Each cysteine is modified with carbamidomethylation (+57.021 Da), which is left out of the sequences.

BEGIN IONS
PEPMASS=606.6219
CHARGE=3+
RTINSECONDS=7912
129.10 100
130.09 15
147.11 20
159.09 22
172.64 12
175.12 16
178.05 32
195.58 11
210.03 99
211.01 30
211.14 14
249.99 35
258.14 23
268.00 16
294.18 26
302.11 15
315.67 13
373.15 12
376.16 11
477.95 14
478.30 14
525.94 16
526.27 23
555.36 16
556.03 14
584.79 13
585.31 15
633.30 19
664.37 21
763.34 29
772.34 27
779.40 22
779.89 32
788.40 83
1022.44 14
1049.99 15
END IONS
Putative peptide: GSGKGFDNEFDWALFK [fairly confident, 90%]
Modifications: none | Formula: C85H116N20O25 | Matched intensity: 30% | Bond coverage: 6 of 15 | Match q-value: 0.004 | Order not shown by the fragments: G1-N8, E9-F10, A13-L14
Peak labels: 129.10 y(1)-H2O, 130.09 y(1)-NH3, 147.11 y(1), 159.09 immonium W, 294.18 y(2), 478.30 y(4), 664.37 y(5), 763.34 b(8), 779.40 y(6)

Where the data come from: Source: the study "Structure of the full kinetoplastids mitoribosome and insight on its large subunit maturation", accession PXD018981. The study's record names Leishmania tarentolae and Trypanosoma cruzi cruzi. The peptides result from digestion with trypsin. Spectrometer: Q Exactive.